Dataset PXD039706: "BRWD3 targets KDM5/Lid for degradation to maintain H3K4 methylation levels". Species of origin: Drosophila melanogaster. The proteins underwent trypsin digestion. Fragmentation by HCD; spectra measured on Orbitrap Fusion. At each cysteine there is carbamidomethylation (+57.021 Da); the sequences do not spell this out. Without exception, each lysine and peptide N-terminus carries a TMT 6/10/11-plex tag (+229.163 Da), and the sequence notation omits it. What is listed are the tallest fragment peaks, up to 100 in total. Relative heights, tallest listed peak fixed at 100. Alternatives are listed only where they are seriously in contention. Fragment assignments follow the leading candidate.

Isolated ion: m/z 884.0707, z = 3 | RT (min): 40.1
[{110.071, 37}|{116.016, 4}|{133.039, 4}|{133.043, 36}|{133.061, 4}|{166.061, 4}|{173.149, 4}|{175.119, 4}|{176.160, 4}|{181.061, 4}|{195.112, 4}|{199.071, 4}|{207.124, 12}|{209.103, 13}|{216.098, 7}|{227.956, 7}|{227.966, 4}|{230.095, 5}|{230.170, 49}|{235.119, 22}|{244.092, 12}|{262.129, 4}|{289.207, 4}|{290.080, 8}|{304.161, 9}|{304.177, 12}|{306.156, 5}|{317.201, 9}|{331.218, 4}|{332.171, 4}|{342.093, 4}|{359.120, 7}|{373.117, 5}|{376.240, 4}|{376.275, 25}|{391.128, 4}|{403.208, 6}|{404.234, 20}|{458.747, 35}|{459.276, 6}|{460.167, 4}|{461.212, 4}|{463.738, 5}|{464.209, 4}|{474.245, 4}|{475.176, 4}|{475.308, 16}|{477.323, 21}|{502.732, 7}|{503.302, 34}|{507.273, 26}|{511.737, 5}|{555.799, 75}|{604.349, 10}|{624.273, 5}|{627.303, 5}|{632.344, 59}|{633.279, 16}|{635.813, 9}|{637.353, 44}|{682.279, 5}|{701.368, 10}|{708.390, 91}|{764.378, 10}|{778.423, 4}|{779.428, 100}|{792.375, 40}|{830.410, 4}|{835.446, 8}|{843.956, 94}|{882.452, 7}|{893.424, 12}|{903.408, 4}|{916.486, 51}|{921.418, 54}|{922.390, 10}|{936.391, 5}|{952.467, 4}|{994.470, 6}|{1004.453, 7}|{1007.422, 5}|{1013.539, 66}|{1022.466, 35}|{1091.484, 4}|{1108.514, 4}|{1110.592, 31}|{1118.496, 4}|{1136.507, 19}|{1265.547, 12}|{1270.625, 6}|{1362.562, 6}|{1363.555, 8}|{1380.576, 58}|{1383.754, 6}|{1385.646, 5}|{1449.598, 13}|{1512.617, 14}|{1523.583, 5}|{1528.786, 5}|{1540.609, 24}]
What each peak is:
* 376.275 = y1
* 477.323 = y2
* 637.353 = y3
* 708.390 = y4
* 779.428 = y5
* 916.486 = y6
* 458.747 = y6^2
* 1013.539 = y7
* 507.273 = y7^2
* 1110.592 = y8
* 555.799 = y8^2
* 1270.625 = y9
* 635.813 = y9^2
* 1385.646 = y10
* 317.201 = b1
* 404.234 = b2
* 503.302 = b3
* 632.344 = b4
* 792.375 = b5
* 921.418 = b6
* 1022.466 = b7
* 1136.507 = b8
* 1265.547 = b9
* 1380.576 = b10
* 1540.609 = b11
* 936.391 = b14^2
* 1007.422 = b16^2
* 627.303 = y9-NH3^2
* 903.408 = b6-H2O
* 1004.453 = b7-H2O
* 1118.496 = b8-H2O
* 1362.562 = b10-H2O
* 1363.555 = b10-NH3
* 1523.583 = b11-NH3
* 289.207 = a1
* 376.240 = a2
* 475.308 = a3
* 604.349 = a4
* 764.378 = a5
* 893.424 = a6
* 994.470 = a7
* 1108.514 = a8
* 1512.617 = a11
* 195.112 = internal-PP
* 207.124 = internal-PH-CO
* 209.103 = internal-HA
* 216.098 = internal-TN
* 235.119 = internal-PH
* 244.092 = internal-NE
* 290.080 = internal-EC
* 306.156 = internal-PHA
* 332.171 = internal-PPH
* 359.120 = internal-NED
* 373.117 = internal-DCP
* 391.128 = internal-CET
* 403.208 = internal-PPHA
* 460.167 = internal-TNED
* 474.245 = internal-PPHAA
* 110.071 = immonium H
* 133.043 = immonium C(cam)
* 230.170 = intact tag
Sequence: SSVECETNEDCPPHAACTK
ID confidence: very high
Elemental formula: C101[13C]8H174N28[15N]2O40S3
Precursor mass error: +1.1 ppm
Backbone bonds with an ion: 18 of 18
From protein: Dumpy, isoform Q (dpy, M9PB30)
Species: Drosophila melanogaster
Order not fixed by the main ion series: none